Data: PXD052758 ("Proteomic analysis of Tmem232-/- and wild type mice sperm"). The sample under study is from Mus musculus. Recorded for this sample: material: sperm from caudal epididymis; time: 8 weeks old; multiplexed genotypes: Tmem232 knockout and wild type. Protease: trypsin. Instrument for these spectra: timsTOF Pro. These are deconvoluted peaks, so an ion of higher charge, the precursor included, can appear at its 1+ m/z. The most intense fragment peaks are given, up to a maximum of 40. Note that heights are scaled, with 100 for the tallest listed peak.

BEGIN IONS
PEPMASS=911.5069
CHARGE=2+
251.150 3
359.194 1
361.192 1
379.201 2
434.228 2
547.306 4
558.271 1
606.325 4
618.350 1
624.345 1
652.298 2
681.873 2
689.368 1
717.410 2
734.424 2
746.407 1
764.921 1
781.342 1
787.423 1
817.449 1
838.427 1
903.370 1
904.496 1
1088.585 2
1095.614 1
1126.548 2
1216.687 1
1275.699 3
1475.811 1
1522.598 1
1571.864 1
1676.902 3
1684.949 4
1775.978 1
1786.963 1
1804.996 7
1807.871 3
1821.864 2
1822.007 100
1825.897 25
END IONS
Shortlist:
* HLQNLKEEIAVLSAEK (prob. 99%)
Monoisotopic mass: 1820.9996 Da; Explained intensity: 67%; From protein: Mitochondria-eating protein (Spata18, Q0P557); Location: 219-234; Observed mass: 1820.999 Da; Order taken from the database: Q3-L5, E7-I9, A10-V11, A14-K16
Peak annotations: [(251.150, "b2"), (361.192, "b3-H2O"), (434.228, "y4"), (547.306, "y5"), (606.325, "b5"), (717.410, "y7"), (734.424, "b6"), (764.921, "b14-H2O(2+)"), (1088.585, "y10"), (1216.687, "y11"), (1275.699, "b11"), (1475.811, "b13"), (1571.864, "y14"), (1684.949, "y15"), (1822.007, "parent")]